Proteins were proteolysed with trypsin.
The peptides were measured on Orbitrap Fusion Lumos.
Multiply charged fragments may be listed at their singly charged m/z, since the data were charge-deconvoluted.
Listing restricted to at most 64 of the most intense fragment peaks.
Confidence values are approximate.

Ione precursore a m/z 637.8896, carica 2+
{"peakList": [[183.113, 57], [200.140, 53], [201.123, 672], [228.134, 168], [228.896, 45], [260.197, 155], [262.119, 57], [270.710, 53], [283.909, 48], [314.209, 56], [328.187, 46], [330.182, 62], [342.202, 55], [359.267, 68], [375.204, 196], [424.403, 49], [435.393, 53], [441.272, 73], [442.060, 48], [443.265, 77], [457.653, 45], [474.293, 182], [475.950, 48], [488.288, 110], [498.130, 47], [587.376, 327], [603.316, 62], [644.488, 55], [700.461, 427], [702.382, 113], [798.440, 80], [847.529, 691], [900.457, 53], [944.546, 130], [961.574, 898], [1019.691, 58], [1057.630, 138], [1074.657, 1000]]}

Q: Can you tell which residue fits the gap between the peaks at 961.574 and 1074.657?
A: Observed 113.083, residue mass 113.084, matched to leucine or isoleucine (L/I).

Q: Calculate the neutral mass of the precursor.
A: Take the m/z, subtract 1.00728, multiply what remains by 2, and you get 1273.765 Da.

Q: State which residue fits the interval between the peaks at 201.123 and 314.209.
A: Measured gap 113.086 versus residue mass 113.084: a match to leucine or isoleucine (L/I).

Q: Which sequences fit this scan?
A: SILNFLIDVLK (99%)

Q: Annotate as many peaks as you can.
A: 183.113 = b2-18, 200.140 = internal-LN-28, 201.123 = b2, 228.134 = internal-LN, 260.197 = y2, 262.119 = internal-NF, 314.209 = b3, 328.187 = internal-IDV, 342.202 = internal-LID, 359.267 = y3, 375.204 = internal-LNF, 441.272 = internal-LIDV, 474.293 = y4, 488.288 = internal-ILNF, 587.376 = y5, 700.461 = y6, 847.529 = y7, 944.546 = y8-17, 961.574 = y8, 1057.630 = y9-17, 1074.657 = y9

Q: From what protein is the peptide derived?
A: Coatomer subunit gamma (SEC21, P32074), residues 414 to 424.

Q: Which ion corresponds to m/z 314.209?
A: That peak, m/z 314.209, is b3: the first 3 residues (SIL), charge 1+.